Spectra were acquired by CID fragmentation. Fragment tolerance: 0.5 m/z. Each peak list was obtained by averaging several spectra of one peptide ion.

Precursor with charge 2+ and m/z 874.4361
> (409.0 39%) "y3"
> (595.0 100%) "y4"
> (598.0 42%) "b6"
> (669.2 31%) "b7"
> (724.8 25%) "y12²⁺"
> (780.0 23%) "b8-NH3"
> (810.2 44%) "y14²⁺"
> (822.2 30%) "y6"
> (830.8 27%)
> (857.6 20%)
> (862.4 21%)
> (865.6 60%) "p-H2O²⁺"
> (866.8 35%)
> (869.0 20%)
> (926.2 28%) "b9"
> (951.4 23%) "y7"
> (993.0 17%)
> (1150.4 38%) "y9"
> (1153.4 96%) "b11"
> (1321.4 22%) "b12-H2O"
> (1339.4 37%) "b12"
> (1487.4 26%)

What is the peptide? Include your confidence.
(+42.01)-SGLQGLAQENIWFDK
Estimated confidence: 99%

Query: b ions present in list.
b6, b7, b9, b11 and b12.